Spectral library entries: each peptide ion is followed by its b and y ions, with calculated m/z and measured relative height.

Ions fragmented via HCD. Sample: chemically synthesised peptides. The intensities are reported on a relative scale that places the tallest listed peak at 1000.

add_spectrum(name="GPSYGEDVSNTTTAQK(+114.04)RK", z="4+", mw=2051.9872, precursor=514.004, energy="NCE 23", msms=[(155.08, 30, "b2"), (242.11, 40, "b3"), (349.87, 10, "y8+++"), (387.88, 30, "y9+++"), (405.18, 30, "b4"), (416.89, 80, "y10+++"), (423.25, 70, "y6++"), (449.92, 30, "y11+++"), (462.20, 20, "b5"), (473.78, 260, "y7++"), (524.30, 310, "y8++"), (581.32, 550, "y9++"), (591.24, 40, "b6"), (604.63, 10, "y15+++"), (624.84, 1000, "y10++"), (633.64, 10, "y16+++"), (674.37, 60, "y11++"), (706.27, 570, "b7"), (731.88, 60, "y12++"), (805.34, 150, "b8"), (824.92, 30, "y14++"), (892.37, 20, "b9"), (1006.41, 10, "b10")])

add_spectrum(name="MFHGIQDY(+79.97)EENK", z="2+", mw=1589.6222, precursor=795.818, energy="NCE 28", msms=[(147.11, 110, "y1"), (261.16, 160, "y2"), (390.20, 40, "y3"), (416.18, 370, "b3"), (473.20, 150, "b4"), (586.28, 130, "b5"), (656.76, 1000, "y10++"), (714.34, 90, "b6"), (730.30, 140, "y11++"), (762.27, 110, "y5"), (829.37, 100, "b7"), (877.30, 90, "y6"), (1118.44, 90, "y8"), (1175.46, 540, "y9"), (1201.44, 80, "b9"), (1312.52, 40, "y10"), (1330.48, 110, "b10"), (1444.52, 50, "b11")])

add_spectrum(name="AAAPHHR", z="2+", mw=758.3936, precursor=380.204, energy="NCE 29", msms=[(143.08, 750, "b2"), (175.12, 350, "y1"), (214.12, 110, "b3"), (273.65, 960, "y4++"), (309.17, 240, "y5++"), (312.18, 330, "y2"), (344.69, 90, "y6++"), (448.23, 30, "b5"), (449.24, 350, "y3"), (546.29, 1000, "y4"), (617.33, 300, "y5"), (688.36, 90, "y6")])

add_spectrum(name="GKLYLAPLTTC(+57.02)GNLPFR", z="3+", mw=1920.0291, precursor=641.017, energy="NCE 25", msms=[(175.12, 70, "y1"), (186.12, 170, "b2"), (210.12, 60, "y3++"), (299.21, 60, "b3"), (322.19, 30, "y2"), (372.23, 220, "b7++"), (419.24, 950, "y3"), (432.21, 310, "y7++"), (462.27, 100, "b4"), (479.29, 140, "b9++"), (482.74, 320, "y8++"), (532.32, 190, "y4"), (533.26, 130, "y9++"), (575.36, 260, "b5"), (609.83, 30, "b11++"), (638.34, 680, "b12++"), (646.39, 850, "b6"), (673.85, 290, "y12++"), (695.36, 80, "b13++"), (703.39, 1000, "y6"), (751.91, 150, "b14++"), (856.53, 430, "b8"), (863.42, 920, "y7"), (957.58, 230, "b9"), (964.47, 500, "y8"), (1058.62, 160, "b10"), (1065.51, 300, "y9"), (1178.60, 20, "y10"), (1275.65, 60, "y11"), (1389.72, 20, "b13")])

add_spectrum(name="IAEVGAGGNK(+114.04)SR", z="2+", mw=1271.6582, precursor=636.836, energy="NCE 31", msms=[(175.12, 20, "y1"), (185.13, 270, "b2"), (262.15, 40, "y2"), (314.17, 430, "b3"), (366.69, 20, "y6++"), (402.21, 30, "y7++"), (413.24, 60, "b4"), (430.72, 90, "y8++"), (470.26, 20, "b5"), (480.25, 140, "y9++"), (504.29, 30, "y3"), (541.30, 20, "b6"), (544.78, 70, "y10++"), (580.29, 80, "y11++"), (618.33, 40, "y4"), (675.35, 100, "y5"), (732.37, 420, "y6"), (803.41, 210, "y7"), (860.43, 1000, "y8"), (959.50, 270, "y9"), (1088.54, 120, "y10"), (1159.58, 40, "y11")])